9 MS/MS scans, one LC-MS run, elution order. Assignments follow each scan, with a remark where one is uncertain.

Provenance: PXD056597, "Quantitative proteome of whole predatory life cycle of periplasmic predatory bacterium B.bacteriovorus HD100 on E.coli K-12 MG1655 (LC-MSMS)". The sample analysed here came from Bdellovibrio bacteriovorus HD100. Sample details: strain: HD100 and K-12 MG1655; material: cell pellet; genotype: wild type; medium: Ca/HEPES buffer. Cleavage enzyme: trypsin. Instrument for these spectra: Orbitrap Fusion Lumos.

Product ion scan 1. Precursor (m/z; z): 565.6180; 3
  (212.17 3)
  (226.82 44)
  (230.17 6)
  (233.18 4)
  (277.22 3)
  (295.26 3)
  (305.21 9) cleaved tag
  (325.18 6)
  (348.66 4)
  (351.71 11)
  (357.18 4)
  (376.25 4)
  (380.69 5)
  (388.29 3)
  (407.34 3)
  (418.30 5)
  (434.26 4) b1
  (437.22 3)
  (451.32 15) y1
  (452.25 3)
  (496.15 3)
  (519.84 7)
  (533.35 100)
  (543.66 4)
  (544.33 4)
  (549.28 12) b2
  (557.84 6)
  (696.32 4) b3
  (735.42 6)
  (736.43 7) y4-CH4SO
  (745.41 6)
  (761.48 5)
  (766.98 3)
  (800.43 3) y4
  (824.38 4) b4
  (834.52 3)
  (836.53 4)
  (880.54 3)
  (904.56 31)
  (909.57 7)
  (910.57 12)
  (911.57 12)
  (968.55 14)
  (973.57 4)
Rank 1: [+304.2071]-EDM[+15.9949]QAAM[+15.9949]MK[+304.2071] - 0.50 or [+304.2071]-EDM[+15.9949]QAAMM[+15.9949]K[+304.2071] - 0.40

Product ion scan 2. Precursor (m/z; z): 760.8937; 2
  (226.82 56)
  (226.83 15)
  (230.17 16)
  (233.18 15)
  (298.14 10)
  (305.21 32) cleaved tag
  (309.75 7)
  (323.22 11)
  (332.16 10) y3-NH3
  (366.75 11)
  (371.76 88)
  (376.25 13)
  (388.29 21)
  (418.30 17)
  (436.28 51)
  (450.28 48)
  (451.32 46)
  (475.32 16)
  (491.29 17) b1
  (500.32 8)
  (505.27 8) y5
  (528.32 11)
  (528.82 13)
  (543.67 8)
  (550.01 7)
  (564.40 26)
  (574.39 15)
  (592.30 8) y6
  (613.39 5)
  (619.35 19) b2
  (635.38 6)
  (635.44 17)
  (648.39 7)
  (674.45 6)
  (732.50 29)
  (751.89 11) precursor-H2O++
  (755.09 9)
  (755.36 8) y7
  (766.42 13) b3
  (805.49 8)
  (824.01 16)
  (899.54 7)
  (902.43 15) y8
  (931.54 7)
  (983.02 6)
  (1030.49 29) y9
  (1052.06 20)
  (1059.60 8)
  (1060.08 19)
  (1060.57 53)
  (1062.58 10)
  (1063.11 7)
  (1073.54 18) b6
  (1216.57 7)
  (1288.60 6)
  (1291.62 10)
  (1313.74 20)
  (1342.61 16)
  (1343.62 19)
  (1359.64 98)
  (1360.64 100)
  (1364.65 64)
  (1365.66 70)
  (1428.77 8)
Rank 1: [+304.2071]-WQFYSGVSSR - 0.90
Mods: a TMTpro tag on the N-terminus

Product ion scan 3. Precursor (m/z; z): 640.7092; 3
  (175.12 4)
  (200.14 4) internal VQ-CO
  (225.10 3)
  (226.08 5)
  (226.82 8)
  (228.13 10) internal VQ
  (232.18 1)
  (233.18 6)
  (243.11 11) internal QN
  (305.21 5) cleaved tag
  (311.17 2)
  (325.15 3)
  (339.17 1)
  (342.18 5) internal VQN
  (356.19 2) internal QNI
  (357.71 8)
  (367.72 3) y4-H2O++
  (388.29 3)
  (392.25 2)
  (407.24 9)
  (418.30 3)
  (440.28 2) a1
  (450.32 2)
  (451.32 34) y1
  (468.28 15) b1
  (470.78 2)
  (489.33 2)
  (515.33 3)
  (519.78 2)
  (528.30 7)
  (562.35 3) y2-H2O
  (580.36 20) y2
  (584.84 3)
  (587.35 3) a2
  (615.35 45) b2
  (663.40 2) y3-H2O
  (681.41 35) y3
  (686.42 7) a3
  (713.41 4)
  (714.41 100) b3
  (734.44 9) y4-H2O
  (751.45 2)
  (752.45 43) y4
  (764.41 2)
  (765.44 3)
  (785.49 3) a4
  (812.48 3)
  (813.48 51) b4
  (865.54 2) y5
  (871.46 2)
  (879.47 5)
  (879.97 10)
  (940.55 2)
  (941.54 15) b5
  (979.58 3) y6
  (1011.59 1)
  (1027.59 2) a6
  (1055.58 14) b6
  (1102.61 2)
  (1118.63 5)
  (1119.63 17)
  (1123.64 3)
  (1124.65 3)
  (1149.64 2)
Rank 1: [+304.2071]-YFVVQNIATEK[+304.2071] - 0.99
Mods: a TMTpro tag on the N-terminus and a TMTpro tag on K11

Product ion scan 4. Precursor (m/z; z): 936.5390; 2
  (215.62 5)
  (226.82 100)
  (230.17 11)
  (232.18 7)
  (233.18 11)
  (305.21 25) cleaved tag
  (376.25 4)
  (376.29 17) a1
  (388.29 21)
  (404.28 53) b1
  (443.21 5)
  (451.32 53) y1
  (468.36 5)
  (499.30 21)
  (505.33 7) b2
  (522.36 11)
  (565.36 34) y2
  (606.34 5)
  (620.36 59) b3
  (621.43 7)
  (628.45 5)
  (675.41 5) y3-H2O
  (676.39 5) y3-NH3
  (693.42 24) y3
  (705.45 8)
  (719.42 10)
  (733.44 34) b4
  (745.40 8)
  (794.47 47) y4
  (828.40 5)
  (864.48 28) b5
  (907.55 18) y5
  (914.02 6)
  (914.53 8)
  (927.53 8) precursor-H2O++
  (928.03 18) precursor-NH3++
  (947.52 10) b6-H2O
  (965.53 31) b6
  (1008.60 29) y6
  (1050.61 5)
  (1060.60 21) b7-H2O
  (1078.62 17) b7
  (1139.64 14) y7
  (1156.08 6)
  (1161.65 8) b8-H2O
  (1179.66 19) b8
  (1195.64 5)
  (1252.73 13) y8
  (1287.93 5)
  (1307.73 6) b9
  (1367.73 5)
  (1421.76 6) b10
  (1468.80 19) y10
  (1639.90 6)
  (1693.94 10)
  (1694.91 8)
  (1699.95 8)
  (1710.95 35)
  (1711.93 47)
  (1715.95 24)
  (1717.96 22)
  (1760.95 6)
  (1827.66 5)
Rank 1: [+304.2071]-VTDLMTLTQNK[+304.2071] - 0.99
Mods: a TMTpro tag on the N-terminus and a TMTpro tag on K11

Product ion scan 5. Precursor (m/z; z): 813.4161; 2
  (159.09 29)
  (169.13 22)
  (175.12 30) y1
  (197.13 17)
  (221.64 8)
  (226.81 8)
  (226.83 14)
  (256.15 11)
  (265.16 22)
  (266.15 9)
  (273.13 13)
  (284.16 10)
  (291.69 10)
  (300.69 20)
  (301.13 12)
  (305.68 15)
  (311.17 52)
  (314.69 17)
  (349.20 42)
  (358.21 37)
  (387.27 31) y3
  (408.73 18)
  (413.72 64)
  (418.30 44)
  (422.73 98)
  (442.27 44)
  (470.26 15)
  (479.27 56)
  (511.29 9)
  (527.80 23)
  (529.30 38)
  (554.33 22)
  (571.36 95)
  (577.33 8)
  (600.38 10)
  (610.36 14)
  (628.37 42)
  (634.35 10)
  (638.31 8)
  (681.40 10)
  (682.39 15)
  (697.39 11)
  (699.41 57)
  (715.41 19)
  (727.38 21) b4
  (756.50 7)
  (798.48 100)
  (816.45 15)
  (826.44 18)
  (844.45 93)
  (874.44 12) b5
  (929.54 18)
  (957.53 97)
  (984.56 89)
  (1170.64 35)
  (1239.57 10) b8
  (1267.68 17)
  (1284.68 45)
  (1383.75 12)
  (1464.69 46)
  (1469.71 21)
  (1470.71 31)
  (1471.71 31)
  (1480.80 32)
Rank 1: [+304.2071]-GSFMFYSDLVR - 0.90
Mods: a TMTpro tag on the N-terminus
Further peaks fit a co-eluting peptide: [+304.2071]-HSVSELPVNWWVQPSVIR, charge 3, m/z 813.11; its peaks: 529.30 -> b2 | 571.36 -> y5 | 628.37 -> b3 | 699.41 -> y6 | 715.41 -> b4 | 798.48 -> y7 | 844.45 -> b5 | 957.53 -> b6 | 984.56 -> y8 | 1170.64 -> y9 | 1284.68 -> y10 | 1383.75 -> y11 | 1480.80 -> y12

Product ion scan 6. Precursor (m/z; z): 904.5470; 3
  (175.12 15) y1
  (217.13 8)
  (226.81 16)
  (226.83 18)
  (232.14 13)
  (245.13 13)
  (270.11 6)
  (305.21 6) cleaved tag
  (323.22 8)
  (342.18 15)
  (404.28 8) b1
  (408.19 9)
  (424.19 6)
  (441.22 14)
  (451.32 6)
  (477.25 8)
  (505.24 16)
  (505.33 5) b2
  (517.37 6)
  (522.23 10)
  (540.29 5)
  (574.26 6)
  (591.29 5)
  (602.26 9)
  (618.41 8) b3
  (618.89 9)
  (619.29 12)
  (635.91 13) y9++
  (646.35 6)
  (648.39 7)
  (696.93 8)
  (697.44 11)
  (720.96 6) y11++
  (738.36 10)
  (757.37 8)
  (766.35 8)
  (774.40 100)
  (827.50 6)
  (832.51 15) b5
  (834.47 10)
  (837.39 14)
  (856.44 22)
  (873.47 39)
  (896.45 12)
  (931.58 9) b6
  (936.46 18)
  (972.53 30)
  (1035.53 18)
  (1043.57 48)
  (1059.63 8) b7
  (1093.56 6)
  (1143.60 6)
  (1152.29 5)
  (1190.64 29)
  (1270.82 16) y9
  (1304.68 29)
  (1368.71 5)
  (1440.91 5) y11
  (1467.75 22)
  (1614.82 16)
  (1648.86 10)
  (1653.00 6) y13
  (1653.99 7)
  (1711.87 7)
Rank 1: [+304.2071]-VTIVDVQPDGLPGLSK[+304.2071]PLVR - 0.90
Mods: a TMTpro tag on the N-terminus and a TMTpro tag on K16

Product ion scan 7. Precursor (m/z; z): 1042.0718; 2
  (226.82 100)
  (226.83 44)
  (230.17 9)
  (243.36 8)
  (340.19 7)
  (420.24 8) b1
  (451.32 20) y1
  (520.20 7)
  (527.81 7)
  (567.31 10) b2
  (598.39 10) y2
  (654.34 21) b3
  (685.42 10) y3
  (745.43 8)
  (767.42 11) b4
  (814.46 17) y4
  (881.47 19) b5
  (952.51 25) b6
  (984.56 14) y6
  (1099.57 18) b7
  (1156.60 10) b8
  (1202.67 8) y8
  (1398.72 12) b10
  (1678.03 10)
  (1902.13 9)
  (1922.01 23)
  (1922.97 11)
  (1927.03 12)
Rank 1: [+304.2071]-DFSLNAFGLESFK[+304.2071] - 0.99
Mods: a TMTpro tag on the N-terminus and a TMTpro tag on K13

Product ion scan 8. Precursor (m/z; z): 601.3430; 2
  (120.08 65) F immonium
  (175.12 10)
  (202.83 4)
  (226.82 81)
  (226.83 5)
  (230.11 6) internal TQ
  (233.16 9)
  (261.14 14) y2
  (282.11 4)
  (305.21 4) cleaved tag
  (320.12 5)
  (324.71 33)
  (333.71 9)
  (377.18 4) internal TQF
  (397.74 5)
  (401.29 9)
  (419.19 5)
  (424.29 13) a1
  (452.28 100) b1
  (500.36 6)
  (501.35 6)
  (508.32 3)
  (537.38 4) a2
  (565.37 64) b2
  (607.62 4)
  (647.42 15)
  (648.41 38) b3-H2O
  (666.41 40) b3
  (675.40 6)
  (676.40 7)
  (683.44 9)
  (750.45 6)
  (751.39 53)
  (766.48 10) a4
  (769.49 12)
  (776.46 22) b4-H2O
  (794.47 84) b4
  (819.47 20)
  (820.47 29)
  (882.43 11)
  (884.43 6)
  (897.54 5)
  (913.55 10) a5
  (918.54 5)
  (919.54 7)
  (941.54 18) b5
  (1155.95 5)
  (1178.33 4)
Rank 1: [+304.2071]-FITQFLE - 0.90
Mods: a TMTpro tag on the N-terminus
Further peaks fit a co-eluting peptide: [+304.2071]-FPSDMVGDFVLLR, charge 3, m/z 600.66; its peaks: 175.12 -> y1 | 401.29 -> y3 | 500.36 -> y4 | 647.42 -> y5 | 751.39 -> b4 | 819.47 -> y7 | 882.43 -> b5 | 918.54 -> y8

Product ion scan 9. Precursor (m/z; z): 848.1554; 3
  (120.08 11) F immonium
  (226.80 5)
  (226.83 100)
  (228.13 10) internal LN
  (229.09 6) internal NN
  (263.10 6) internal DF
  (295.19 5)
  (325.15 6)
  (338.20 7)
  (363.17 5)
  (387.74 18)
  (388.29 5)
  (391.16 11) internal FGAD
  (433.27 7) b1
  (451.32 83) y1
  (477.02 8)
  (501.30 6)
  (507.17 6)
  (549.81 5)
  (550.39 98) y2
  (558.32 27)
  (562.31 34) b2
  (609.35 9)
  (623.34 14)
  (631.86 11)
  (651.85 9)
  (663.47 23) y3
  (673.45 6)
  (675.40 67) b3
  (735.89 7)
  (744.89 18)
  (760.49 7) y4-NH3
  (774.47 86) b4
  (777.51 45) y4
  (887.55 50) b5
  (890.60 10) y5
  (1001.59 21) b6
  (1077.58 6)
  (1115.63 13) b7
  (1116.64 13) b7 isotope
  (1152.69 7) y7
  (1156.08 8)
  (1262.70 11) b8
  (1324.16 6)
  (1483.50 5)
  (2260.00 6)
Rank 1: [+304.2071]-QEIVLNNFGADFLNIVK[+304.2071] - 0.99
Mods: a TMTpro tag on the N-terminus and a TMTpro tag on K17